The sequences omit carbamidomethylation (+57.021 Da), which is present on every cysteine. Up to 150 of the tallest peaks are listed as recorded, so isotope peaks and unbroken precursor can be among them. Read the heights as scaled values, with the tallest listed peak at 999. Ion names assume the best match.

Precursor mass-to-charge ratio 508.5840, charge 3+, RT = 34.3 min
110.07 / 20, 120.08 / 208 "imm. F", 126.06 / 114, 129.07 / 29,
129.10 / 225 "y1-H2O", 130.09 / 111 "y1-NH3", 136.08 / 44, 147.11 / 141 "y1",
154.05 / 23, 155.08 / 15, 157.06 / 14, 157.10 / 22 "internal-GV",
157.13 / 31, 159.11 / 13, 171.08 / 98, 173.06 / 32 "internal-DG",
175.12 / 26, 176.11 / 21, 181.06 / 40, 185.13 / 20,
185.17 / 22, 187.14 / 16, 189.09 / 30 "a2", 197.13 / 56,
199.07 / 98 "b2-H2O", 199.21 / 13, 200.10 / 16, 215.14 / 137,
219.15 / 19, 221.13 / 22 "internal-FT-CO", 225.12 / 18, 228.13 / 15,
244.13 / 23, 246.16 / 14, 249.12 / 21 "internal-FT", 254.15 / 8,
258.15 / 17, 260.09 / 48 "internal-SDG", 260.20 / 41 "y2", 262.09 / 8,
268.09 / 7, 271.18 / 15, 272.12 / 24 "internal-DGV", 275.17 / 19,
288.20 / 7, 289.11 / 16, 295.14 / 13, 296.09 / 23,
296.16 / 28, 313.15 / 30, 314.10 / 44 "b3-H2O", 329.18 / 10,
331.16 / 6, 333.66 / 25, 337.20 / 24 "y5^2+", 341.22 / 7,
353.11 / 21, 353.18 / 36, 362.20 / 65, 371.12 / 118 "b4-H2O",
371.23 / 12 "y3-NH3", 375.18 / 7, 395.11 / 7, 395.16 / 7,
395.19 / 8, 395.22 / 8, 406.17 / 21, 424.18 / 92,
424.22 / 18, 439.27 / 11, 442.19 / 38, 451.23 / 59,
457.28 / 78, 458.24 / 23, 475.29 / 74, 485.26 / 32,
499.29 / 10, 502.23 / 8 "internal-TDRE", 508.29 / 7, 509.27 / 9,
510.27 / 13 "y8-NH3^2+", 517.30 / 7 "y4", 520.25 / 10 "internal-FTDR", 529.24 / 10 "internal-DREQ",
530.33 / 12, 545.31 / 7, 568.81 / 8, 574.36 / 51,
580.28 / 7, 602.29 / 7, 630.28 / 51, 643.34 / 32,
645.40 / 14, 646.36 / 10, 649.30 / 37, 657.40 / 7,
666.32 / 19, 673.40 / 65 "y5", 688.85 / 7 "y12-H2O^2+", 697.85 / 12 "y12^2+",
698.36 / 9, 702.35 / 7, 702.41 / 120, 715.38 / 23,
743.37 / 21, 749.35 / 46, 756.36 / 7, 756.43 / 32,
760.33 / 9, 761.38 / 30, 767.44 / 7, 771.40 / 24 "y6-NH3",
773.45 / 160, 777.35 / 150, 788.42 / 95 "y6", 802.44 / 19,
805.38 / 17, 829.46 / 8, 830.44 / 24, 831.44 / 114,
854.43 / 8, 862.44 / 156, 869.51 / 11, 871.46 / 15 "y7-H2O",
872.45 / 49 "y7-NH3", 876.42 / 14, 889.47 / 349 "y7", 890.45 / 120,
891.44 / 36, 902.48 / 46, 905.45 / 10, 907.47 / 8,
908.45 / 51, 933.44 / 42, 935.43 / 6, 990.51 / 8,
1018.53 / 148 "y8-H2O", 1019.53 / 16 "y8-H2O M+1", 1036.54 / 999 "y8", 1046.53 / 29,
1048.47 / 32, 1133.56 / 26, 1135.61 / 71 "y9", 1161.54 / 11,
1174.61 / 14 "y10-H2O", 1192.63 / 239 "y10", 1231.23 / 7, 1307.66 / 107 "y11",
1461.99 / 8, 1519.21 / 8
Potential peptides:
1) ESDGVFTDREQLK - 99%
Chemical formula: C64H102N18O25; Calculated mass: 1522.7264 Da; Mass error: +2.5 ppm; Bond coverage: 11 of 12; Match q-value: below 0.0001; Protein: RNA-binding transcriptional accessory protein (FUT82_00330, A0A0B7GXM5); Order not shown by the fragments: E10-Q11
Apparently also in the isolation window: EIAGAVLSQK/2 at m/z 508.29, with 275.17 y2, 362.20 y3, 475.29 y4, 574.36 y5, 645.40 y6, 702.41 y7, 773.45 y8

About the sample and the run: Sample details: organism: Treponema phagedenis; material: cell pellet. enzyme=trypsin. Data were collected on Q Exactive.